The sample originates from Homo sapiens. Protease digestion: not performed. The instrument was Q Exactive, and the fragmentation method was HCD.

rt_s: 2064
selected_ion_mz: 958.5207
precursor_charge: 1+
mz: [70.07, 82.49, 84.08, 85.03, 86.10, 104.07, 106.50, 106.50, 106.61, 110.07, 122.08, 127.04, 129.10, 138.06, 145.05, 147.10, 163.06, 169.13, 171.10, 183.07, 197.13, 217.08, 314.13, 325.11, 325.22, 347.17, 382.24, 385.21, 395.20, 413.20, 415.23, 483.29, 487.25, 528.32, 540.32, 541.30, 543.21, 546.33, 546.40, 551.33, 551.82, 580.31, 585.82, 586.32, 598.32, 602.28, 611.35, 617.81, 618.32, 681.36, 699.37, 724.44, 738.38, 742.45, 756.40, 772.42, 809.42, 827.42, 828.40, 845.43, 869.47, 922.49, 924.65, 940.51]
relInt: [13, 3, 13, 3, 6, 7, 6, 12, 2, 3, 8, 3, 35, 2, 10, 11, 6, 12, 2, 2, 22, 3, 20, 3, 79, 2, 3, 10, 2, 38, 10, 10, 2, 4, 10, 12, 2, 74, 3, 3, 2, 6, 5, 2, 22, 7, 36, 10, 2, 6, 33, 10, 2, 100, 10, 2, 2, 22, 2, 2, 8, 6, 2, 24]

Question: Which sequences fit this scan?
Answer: SEPVKGTGAL - very high

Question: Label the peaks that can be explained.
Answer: immonium P = 70.07, immonium K-17 = 84.08, immonium L/I = 86.10, internal PV-28 = 169.13, internal PV = 197.13, b2 = 217.08, b3 = 314.13, internal PVK = 325.22, internal PVKG = 382.24, a4 = 385.21, b4 = 413.20, internal PVKGT = 483.29, y6-18 = 528.32, internal PVKGTG = 540.32, b5 = 541.30, y6 = 546.33, b6-18 = 580.31, b6 = 598.32, b7-18 = 681.36, b7 = 699.37, y8-18 = 724.44, b8-18 = 738.38, y8 = 742.45, b8 = 756.40, b9-18 = 809.42, b9 = 827.42, precursor-18 = 940.51

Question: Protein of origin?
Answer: Holliday junction recognition protein (HJURP, Q8NCD3), residues 328 to 337.